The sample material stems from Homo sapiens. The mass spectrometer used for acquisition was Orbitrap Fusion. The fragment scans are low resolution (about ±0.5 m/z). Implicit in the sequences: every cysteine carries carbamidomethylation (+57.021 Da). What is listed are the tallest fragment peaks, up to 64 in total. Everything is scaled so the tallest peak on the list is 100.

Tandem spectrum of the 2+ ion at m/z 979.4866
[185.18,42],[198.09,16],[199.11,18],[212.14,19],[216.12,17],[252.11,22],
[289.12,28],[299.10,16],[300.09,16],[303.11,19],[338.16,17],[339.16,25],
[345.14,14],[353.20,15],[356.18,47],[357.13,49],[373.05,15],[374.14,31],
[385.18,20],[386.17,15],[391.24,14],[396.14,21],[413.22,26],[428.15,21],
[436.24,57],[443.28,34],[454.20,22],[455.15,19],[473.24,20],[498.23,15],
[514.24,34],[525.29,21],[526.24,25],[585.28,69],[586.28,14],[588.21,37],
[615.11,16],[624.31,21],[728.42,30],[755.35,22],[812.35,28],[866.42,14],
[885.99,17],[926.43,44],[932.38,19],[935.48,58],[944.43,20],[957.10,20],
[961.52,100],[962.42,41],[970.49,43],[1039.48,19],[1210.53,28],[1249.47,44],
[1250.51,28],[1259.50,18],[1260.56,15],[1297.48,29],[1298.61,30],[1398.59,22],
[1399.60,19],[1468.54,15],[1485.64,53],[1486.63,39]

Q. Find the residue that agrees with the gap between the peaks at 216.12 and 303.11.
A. A difference of 86.99 is observed; it matches serine (S), residue mass 87.03.

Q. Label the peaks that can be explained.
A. 212.14 is y(2) +GK[+8.0142], 299.10 is y(3) +S, 386.17 is y(4) +S, 443.28 is y(5) +G, 514.24 is y(6) +A, 585.28 is y(7) +A, 755.35 is y(9) +GI, 812.35 is y(10) +G, 926.43 is y(11) +N, 1039.48 is y(12) +L, 1210.53 is y(14) +GN, 1297.48 is y(15) +S, 1398.59 is y(16) +T, 1485.64 is y(17) +S, 216.12 is b(2) +QS, 303.11 is b(3) +S, 374.14 is b(4) +A, 473.24 is b(5) +V, 1260.56 is b(14), 198.09 is b(2)-H2O, 199.11 is b(2)-NH3, 356.18 is b(4)-H2O, 357.13 is b(4)-NH3, 970.49 is precursor-H2O++, 586.28 is y(7) iso1, 1399.60 is y(16) iso1, 1486.63 is y(17) iso1

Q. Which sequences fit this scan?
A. {"QSSAVSTSGNLNGGIAAGSSGK[+8.0142]": "99%"}